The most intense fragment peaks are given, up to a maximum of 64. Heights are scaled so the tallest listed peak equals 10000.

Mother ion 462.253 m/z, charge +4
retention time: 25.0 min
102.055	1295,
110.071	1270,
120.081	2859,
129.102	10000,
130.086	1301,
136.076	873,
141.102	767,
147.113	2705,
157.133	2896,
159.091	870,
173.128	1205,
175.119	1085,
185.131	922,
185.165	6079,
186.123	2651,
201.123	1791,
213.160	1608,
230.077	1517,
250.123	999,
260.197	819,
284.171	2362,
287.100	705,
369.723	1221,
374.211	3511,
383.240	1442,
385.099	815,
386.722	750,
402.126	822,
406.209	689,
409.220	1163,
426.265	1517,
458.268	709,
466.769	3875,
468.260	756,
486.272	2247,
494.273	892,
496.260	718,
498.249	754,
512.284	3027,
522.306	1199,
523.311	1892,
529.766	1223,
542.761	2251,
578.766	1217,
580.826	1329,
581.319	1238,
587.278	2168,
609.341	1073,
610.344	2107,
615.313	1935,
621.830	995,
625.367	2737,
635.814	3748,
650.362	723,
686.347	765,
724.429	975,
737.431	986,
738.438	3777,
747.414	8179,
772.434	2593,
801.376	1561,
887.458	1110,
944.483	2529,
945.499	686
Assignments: 147.11 -> y(1) +K, 213.16 -> b(2) +LV, 512.28 -> b(5) +NQG, 625.37 -> b(6) +L, 129.10 -> y(1)-H2O, 130.09 -> y(1)-NH3, 494.27 -> b(5)-H2O, 185.17 -> a(2), 102.06 -> imm(E)
Assignment: LVNQGLILGEDGQKM[Oxidation]SK - 0.90
Molecular formula: C78H136N22O27S; Calculated monoisotopic mass: 1844.9666 Da; Matched intensity: 25%; From protein: Leucine--tRNA ligase (leuS, B2UM29); Residues: 602-618; Protein's organism: Akkermansia muciniphila; Order taken from the database: L1-V2, N3-G5, I7-S16
Another precursor seems to contribute: LVDNGDFLEVHK (3+), giving 284.17 -> y(2), 383.24 -> y(3), 772.43 -> y(6), 887.46 -> y(7), 944.48 -> y(8)

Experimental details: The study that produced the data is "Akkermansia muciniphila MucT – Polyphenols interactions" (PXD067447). The sample was obtained from Akkermansia muciniphila ATCC BAA-835. Sample details: strain: MucT (ATCC BAA-835); material: cells; medium: basal medium; treatment: vehicle control; time: 21 h. The peptides come from proteins digested with trypsin. Instrument: Orbitrap Exploris 480, HCD.